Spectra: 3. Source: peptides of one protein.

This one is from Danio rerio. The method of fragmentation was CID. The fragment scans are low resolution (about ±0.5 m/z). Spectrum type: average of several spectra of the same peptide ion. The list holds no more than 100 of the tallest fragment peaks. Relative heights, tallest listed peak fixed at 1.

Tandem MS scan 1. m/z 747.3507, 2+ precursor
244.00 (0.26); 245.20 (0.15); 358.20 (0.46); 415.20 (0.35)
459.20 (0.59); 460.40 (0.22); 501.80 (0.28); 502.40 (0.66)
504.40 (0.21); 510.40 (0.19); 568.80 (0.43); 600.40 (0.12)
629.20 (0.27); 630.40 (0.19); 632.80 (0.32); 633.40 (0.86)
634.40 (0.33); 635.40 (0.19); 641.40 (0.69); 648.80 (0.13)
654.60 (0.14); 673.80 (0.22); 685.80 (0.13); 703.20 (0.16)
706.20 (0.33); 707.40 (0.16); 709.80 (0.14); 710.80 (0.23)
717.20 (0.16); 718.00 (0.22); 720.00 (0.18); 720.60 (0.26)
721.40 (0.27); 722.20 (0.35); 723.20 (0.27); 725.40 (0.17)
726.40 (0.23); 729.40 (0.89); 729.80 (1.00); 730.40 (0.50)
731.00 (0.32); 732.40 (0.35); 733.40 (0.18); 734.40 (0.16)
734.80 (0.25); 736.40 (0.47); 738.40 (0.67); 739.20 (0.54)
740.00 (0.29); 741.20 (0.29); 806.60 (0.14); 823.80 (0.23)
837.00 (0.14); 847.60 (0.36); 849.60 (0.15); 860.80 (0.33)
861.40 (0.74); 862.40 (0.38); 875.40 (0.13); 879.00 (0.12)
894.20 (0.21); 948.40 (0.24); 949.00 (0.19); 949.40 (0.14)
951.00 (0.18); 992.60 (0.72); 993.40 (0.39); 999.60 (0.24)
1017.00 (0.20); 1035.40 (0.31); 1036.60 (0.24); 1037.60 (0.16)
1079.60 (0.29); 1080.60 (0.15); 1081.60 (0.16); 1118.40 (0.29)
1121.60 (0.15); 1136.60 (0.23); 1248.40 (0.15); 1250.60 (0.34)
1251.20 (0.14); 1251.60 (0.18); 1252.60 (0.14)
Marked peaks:
  244.00 y2
  358.20 y3 or b3
  415.20 y4
  459.20 b4
  460.40 b4 isotope
  502.40 y5
  568.80 y11 2+
  629.20 b6-H2O
  633.40 y6
  634.40 y6 isotope
  732.40 y7
  733.40 y7 isotope
  738.40 p-H2O 2+
  847.60 y8
  861.40 b8
  862.40 b8 isotope
  948.40 y9
  992.60 b9
  993.40 b9 isotope
  1035.40 y10
  1036.60 y10 isotope
  1079.60 b10
  1080.60 b10 isotope
  1136.60 y11 or b11
  1250.60 b12
Suggested sequence: Q[Gln->pyro-Glu]FVTSTDVMSGNPK - very high, 99%

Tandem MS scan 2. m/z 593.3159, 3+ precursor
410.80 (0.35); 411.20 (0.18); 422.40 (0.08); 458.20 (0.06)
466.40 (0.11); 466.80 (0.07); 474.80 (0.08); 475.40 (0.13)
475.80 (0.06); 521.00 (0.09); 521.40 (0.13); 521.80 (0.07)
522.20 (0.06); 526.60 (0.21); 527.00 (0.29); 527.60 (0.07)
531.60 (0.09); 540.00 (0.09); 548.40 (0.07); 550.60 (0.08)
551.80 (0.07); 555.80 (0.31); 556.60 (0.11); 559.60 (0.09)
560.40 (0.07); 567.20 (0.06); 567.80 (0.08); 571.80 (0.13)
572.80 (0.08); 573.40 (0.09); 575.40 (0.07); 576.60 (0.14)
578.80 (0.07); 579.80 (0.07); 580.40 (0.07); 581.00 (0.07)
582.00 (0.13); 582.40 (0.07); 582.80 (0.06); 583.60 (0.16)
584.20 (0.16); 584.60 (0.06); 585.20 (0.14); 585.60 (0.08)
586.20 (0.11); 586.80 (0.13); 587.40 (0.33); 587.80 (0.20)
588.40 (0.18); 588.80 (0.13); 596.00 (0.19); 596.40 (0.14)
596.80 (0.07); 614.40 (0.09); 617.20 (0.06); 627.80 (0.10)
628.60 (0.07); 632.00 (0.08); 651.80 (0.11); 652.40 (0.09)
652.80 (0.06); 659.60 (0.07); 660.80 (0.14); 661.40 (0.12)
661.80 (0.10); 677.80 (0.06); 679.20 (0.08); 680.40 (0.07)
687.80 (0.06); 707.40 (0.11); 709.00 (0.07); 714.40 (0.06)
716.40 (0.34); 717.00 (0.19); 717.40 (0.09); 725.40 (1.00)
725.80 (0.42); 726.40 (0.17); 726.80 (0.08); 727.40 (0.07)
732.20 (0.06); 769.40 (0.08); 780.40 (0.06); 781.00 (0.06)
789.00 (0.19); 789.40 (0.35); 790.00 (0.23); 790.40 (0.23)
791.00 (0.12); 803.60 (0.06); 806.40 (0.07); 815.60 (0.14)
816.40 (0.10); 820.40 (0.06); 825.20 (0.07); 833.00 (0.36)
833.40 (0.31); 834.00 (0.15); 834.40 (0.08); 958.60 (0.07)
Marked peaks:
  410.80 y7 2+
  422.40 y4
  458.20 b4
  475.40 y8 2+
  540.00 y9 2+
  555.80 y14 3+
  596.40 y10 2+
  614.40 b10 2+
  660.80 y11 2+
  707.40 y6
  725.40 y12 2+
  789.40 y13 2+
  820.40 y7
  833.00 y14 2+
  958.60 b8
Suggested sequence: ISKEELEELREAFGK - very high, 99%

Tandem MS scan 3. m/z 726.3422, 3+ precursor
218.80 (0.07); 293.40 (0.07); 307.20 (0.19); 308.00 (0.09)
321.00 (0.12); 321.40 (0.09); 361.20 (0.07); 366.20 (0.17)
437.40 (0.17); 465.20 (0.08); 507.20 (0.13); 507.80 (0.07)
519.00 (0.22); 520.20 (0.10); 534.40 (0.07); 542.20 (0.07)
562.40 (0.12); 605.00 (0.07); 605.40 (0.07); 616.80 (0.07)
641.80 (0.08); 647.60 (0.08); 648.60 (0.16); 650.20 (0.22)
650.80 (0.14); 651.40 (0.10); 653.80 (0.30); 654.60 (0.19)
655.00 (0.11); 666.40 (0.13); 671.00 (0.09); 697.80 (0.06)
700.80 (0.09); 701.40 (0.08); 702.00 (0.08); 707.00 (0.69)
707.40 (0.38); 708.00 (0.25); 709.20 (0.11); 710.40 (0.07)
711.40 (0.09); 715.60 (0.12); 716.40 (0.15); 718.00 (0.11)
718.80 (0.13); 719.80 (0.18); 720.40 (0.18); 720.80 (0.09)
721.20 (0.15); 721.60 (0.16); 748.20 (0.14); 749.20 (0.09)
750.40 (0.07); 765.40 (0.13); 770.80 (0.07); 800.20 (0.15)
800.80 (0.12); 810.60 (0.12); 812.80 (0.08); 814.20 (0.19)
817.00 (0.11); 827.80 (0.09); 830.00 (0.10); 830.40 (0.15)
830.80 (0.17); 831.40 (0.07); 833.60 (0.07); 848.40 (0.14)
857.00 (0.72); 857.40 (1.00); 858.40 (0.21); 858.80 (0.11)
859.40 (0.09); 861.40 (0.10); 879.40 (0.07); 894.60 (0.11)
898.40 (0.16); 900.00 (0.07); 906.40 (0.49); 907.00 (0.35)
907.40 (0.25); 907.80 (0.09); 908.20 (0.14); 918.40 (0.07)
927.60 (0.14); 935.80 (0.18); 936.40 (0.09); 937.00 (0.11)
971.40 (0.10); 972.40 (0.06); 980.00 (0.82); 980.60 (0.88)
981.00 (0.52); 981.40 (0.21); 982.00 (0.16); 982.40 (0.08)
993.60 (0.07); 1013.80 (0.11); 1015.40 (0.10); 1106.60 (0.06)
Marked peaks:
  307.20 y2
  366.20 b3
  465.20 b4
  650.20 y11 2+
  653.80 y16 3+
  697.80 y12-H2O 2+
  707.00 y12 2+
  765.40 b6
  800.20 y13 2+
  830.00 b14 2+
  857.00 y14 2+
  861.40 b7-NH3
  906.40 y15 2+
  980.00 y16 2+
  1015.40 y17 2+
Suggested sequence: FAFVNWINTALEHDPDC[Carbamidomethyl]K - very high, 99%

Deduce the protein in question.
Plastin-3 (pls3, Q6DG81).

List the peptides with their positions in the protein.
ISKEELEELREAFGK (5-19), FAFVNWINTALEHDPDCK (123-140), QFVTSTDVMSGNPK (347-360).

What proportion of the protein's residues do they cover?
They account for 47 of the protein's 627 residues (7%).